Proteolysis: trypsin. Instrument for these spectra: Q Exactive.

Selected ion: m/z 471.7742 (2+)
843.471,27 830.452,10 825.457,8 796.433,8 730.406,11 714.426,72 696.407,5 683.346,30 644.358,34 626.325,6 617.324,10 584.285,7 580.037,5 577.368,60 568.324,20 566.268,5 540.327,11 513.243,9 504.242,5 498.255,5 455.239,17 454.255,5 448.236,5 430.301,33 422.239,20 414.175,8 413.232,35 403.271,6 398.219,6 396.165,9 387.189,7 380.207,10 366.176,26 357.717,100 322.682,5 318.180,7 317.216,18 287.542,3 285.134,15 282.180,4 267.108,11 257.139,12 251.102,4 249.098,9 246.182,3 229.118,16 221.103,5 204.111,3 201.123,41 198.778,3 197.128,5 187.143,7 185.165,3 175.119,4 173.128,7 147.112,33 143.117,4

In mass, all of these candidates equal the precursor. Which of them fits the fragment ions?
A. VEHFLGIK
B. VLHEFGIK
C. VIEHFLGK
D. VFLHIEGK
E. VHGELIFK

A = VEHFLGIK. b and y ions with a match: 14 for A, 7 for B, 6 for C, 5 for D and 4 for E.

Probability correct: 0.99
Peak identities: 147.112 -> y1, 201.123 -> a2, 229.118 -> b2, 249.098 -> int EH-H2O, 257.139 -> int HF-CO, 267.108 -> int EH, 285.134 -> int HF, 317.216 -> y3, 318.180 -> int FLG, 357.717 -> y6++, 366.176 -> b3, 396.165 -> int EHF-H2O, 398.219 -> int HFL, 413.232 -> y7-H2O++, 414.175 -> int EHF, 422.239 -> y7++, 430.301 -> y4, 455.239 -> int HFLG, 513.243 -> b4, 577.368 -> y5, 626.325 -> b5, 683.346 -> b6, 714.426 -> y6, 796.433 -> b7, 825.457 -> y7-H2O, 843.471 -> y7